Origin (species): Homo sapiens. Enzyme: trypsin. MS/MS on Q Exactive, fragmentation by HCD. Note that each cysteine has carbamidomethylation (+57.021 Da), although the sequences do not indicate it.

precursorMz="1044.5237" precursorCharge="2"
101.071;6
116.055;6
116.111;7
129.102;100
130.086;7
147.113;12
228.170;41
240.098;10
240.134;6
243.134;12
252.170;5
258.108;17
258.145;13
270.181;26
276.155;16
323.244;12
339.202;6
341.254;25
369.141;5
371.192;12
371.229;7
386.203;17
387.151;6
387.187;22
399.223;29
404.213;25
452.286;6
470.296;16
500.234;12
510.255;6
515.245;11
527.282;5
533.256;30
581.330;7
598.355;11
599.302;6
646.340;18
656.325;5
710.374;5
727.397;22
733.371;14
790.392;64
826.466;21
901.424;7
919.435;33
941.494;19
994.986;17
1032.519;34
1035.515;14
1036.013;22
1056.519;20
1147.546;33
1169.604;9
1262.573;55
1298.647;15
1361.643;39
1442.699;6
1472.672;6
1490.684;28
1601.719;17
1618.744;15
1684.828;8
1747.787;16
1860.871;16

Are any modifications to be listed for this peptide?
Modified: yes (deamidation on Q6).

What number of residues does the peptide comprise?
18 amino acid residues.

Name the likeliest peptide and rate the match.
VKLEQQ(deam)VDDLEGSLEQEK
Chance of being right: 0.99

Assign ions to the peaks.
129.102  y1-H2O
790.392  y7
1262.573  y11
228.170  b2
1361.643  y12
1032.519  y9
1147.546  y10
919.435  y8
533.256  y4
1490.684  y13
341.254  b3
404.213  y3
727.397  b6
387.187  y3-NH3
1036.013  prec-NH3++
826.466  b7
1056.519  b9
941.494  b8
646.340  y5
258.108  int EQ
386.203  y3-H2O
1601.719  y14-NH3
994.986  y17++
1747.787  y15
1860.871  y16
276.155  y2
470.296  b4
1618.744  y14
1298.647  b11
733.371  y6
1035.515  prec-H2O++
258.145  y2-H2O
147.113  y1
371.192  int LEQ
323.244  b3-H2O
500.234  int LEQQ(deam)
243.134  int LE
598.355  b5
515.245  y4-H2O
240.098  int EQ-H2O
1169.604  b10
1684.828  b15
130.086  y1-NH3
581.330  b5-NH3
901.424  y8-H2O
371.229  int KLE
1442.699  b13
101.071  imm(Q)
452.286  b4-H2O
1472.672  y13-H2O
387.151  int EQQ(deam)
710.374  b6-NH3
369.141  int EQQ(deam)-H2O

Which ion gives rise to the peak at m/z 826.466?
Peak m/z 826.466 -> b7: the first 7 residues (VKLEQQV), charge 1+.